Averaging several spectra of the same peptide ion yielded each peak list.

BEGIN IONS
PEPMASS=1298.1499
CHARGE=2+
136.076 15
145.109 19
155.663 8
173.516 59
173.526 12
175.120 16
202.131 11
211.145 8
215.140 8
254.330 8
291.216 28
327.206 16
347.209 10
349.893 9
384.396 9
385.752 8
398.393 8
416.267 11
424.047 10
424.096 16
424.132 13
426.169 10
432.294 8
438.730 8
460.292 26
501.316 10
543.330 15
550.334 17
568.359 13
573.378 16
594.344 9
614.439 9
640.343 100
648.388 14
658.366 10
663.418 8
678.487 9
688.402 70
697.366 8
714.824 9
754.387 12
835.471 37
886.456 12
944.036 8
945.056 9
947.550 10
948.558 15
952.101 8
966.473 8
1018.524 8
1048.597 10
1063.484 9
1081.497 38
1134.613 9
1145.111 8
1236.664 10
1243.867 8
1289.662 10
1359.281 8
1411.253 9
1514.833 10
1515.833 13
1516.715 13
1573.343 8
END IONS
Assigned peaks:
y1 +K[iTRAQ4plex]: 291.216
y4 +TGT: 550.334
y14: 1516.715
b2 +[iTRAQ4plex]-TT: 347.209
b3 +L: 460.292
b4 +L: 573.378
b5 +D: 688.402
b6 +F: 835.471
b7 +I: 948.558
a3: 432.294
immonium Y: 136.076
intact tag: 145.109
First choice: [iTRAQ4plex]-TTLLDFIMGGPMGYTSTDTGTK[iTRAQ4plex] (prob. 90%)
Mods: an iTRAQ 4-plex tag on the N-terminus and an iTRAQ 4-plex tag on K22
Elemental formula: C108[13C]6H183N25[15N]2O37S2
Calculated monoisotopic mass: 2594.2852 Da
Intensity explained: 28%
Stretches of unproven order: T1-T2, G9-D18, T19-T21

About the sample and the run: The sample was sourced from Plasmodium falciparum. Fragmentation mode: HCD.